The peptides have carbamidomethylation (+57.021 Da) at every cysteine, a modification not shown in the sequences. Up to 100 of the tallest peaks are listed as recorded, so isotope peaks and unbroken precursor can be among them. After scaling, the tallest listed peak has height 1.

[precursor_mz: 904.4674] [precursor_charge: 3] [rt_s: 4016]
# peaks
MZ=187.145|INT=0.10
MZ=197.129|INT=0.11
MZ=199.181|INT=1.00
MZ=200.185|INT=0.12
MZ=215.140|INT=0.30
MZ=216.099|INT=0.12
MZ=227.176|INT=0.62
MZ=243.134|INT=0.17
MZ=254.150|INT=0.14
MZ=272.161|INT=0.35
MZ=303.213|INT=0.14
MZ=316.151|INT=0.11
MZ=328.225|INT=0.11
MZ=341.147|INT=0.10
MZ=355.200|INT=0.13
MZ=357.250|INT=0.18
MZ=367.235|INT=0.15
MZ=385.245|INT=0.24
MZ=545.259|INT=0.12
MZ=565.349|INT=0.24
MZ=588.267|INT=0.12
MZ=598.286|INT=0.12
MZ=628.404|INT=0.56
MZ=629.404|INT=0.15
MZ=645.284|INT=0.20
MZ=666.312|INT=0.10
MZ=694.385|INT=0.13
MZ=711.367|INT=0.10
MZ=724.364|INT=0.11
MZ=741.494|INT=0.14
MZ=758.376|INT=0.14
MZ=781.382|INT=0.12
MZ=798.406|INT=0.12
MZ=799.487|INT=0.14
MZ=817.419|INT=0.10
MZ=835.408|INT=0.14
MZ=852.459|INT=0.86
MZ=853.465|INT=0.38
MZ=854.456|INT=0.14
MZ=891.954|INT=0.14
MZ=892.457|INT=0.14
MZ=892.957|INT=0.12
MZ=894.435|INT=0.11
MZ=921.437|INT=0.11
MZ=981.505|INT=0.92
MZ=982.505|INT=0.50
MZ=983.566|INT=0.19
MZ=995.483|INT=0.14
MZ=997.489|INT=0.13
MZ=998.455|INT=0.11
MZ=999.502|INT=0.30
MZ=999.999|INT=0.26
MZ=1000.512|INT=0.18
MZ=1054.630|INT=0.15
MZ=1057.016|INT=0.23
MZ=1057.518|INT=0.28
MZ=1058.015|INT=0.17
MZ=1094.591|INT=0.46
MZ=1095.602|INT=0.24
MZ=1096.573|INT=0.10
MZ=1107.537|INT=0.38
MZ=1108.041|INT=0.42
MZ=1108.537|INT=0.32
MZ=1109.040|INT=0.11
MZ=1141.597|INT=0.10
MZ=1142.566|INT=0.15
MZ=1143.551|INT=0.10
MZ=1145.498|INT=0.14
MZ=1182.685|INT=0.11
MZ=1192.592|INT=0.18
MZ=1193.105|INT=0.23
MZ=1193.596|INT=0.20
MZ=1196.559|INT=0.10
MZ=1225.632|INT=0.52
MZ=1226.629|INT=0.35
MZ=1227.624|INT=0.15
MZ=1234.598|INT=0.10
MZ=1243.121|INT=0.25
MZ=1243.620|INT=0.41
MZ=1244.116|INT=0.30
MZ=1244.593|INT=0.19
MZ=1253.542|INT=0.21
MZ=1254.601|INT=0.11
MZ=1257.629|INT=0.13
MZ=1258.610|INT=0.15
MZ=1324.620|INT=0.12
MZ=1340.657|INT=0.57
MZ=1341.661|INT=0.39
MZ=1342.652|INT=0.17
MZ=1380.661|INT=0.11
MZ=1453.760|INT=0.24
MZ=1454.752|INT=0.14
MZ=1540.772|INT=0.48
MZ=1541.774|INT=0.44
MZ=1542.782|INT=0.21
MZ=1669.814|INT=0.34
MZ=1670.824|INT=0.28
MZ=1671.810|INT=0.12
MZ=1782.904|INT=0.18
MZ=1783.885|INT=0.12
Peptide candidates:
1. ILTGLTDSQLESLDMIEGTEYVRK, probability 99%
Modifications: none
Mass error: +2.5 ppm
Backbone bonds with an ion: 17 of 23
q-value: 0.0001
Interpreted peaks: y2 +RK (303.21) | y4 +YV (565.35) | y5 +E (694.39) | y7 +GT (852.46) | y8 +E (981.51) | y9 +I (1094.59) | y10 +M (1225.63) | y11 +D (1340.66) | y13 +SL (1540.77) | y14 +E (1669.81) | y14²⁺ (835.41) | y15 +L (1782.90) | y15²⁺ (891.95) | y17²⁺ +SQ (999.50) | y18²⁺ +D (1057.02) | y19²⁺ +T (1107.54) | y21²⁺ +GL (1192.59) | y22²⁺ +T (1243.12) | b2 +IL (227.18) | b3 +T (328.23) | b4 +G (385.25) | y22-NH3²⁺ (1234.60) | b4-H2O (367.24) | a2 (199.18) | a4 (357.25) | int(LT-CO) (187.15) | int(LT-H2O) (197.13) | int(LT) (215.14) | int(SQ) (216.10) | int(LE) (243.13) | int(LTG-H2O) (254.15) | int(LTG) (272.16) | int(SLD) (316.15) | a2 M+1 (200.19) | y7 M+1 (853.47) | y15²⁺ M+1 (892.46) | y15²⁺ M+2 (892.96) | y8 M+1 (982.51) | y17²⁺ M+1 (1000.00) | y18²⁺ M+1 (1057.52) | y18²⁺ M+2 (1058.02) | y9 M+1 (1095.60) | y19²⁺ M+1 (1108.04) | y19²⁺ M+2 (1108.54) | y19²⁺ M+3 (1109.04) | y10 M+1 (1226.63) | y10 M+2 (1227.62) | y22²⁺ M+1 (1243.62) | y22²⁺ M+2 (1244.12) | y11 M+1 (1341.66) | y13 M+1 (1541.77) | y13 M+2 (1542.78) | y14 M+1 (1670.82)

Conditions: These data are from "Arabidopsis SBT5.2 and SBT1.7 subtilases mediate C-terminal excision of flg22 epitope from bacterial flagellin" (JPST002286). The sample: organism: Arabidopsis thaliana; strain: Columbia; material: submerged culture medium; genotype: wild type; medium: B5 liquid medium with 1% sucrose; extract: Lys-C/trypsin digest. Proteolytic enzyme: trypsin. Data were collected with HCD fragmentation on Q Exactive.